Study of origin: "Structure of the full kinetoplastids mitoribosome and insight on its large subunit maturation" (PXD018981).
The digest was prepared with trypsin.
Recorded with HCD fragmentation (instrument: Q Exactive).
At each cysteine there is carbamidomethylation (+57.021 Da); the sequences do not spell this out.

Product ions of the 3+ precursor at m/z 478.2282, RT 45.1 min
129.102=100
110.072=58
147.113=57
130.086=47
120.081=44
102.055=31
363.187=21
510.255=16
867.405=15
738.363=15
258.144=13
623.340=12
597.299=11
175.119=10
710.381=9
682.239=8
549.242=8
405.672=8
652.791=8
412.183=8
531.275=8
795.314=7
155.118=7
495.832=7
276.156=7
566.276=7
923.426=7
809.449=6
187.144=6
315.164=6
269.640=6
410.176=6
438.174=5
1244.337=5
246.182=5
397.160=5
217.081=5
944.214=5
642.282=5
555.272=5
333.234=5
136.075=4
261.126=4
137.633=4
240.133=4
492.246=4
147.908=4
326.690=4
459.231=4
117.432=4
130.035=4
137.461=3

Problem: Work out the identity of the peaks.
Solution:
Imm-E 102.06
Imm-H 110.07
Imm-F 120.08
y1-H2O 129.10
y1-NH3 130.09
y1 147.11
internal-SE 217.08
y2-H2O 258.14
y2 276.16
b3 315.16
y3 363.19
b7-NH3++ 397.16
b7++ 405.67
b4-NH3 412.18
internal-ADNH 438.17
y4-H2O 492.25
y4 510.26
b5-NH3 549.24
y5 623.34
y11++ 652.79
y6 738.36
y7 867.41
b8 923.43

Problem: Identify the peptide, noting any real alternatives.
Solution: KADNHEDLFSEK, 99%

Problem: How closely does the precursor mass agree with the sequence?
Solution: Theoretical m/z 478.2283; mass error -0.2 ppm.

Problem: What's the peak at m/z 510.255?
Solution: m/z: 510.255 | Ion: y4 | Description: the last 4 residues (FSEK), charge 1+

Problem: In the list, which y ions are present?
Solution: y1, y2, y3, y4, y5, y6, y7 and y11.

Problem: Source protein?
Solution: Uncharacterized protein (LtaPh_1706900, A0A640KEJ8, Leishmania tarentolae), residues 340 to 351.